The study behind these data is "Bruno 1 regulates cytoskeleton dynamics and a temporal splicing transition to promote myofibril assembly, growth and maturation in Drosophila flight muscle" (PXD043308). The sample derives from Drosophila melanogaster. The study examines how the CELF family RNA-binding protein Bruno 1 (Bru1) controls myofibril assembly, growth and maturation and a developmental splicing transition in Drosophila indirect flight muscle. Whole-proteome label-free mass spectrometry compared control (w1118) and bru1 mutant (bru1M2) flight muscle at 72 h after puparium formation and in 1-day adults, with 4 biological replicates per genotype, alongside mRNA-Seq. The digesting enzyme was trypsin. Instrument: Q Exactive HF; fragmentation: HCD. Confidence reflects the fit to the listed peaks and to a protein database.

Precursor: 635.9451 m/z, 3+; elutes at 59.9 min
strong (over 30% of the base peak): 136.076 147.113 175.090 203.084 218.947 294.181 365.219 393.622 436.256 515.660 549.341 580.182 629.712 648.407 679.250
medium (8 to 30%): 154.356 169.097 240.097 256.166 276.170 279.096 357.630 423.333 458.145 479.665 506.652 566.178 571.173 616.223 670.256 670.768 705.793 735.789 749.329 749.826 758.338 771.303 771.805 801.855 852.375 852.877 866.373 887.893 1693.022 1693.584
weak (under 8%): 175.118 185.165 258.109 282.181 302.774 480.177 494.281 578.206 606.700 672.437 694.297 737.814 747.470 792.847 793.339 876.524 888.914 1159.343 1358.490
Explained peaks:
y1 +K 147.113
y2 +F 294.181
y3 +A 365.219
y4 +A 436.256
y5 +I 549.341
y6 +V 648.407
y7 +V 747.470
y8 +E 876.524
y12++ 694.297
y14++ +GA 758.338
y15++ +S 801.855
y16++ +T 852.375
y17++ +A 887.893
b2 +MA 203.084
b11 1159.343
y2-H2O 276.170
y14-H2O++ 749.329
y14-NH3++ 749.826
y15-H2O++ 792.847
y15-NH3++ 793.339
a2 175.090
IAA internal 256.166
y16++ 13C 852.877
What it could be: {"MATSGANDEDEVVIAAFK + a calcium ion in place of two protons (+37.947 Da) (site open)": "strong"}